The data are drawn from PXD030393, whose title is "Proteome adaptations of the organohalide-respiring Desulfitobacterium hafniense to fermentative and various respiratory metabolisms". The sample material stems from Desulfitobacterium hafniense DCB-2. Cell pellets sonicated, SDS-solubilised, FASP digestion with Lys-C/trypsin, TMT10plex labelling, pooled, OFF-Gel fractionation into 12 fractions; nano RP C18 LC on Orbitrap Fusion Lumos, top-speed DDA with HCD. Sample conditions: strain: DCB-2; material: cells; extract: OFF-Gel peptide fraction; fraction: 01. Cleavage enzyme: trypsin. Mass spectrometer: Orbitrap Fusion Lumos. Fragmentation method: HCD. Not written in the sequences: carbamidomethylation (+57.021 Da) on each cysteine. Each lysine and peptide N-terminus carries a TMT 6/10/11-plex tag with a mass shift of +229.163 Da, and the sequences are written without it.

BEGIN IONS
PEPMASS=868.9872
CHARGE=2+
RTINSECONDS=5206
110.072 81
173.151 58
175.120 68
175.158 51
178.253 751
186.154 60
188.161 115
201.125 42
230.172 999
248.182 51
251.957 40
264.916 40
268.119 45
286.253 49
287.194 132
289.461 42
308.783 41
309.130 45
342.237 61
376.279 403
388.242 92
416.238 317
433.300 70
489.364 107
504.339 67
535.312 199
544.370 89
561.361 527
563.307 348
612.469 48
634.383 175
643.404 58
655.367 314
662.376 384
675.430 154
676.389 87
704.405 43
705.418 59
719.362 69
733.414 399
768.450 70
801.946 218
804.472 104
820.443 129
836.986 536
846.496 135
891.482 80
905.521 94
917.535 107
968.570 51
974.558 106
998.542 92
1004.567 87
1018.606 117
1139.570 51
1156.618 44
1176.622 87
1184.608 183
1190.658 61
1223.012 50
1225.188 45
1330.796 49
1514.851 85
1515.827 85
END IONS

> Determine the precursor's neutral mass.
1735.960 Da, from (m/z − 1.00728) × 2.

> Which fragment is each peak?
376.28 is y1 +K; 433.30 is y2 +G; 504.34 is y3 +A; 561.36 is y4 +G; 676.39 is y5 +N(deam); 820.44 is y7 +GS; 891.48 is y8 +A; 1004.57 is y9 +L; 287.19 is b1 +G; 416.24 is b2 +E; 563.31 is b3 +F; 662.38 is b4 +V; 733.41 is b5 +A; 846.50 is b6 +L; 917.54 is b7 +A; 974.56 is b8 +G; 1176.62 is b10 +SN(deam); 388.24 is a2; 535.31 is a3; 634.38 is a4; 705.42 is a5; 230.17 is intact tag

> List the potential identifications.
GEFVALAGSN(deam)GAGK, 0.99

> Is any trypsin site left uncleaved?
Zero missed sites.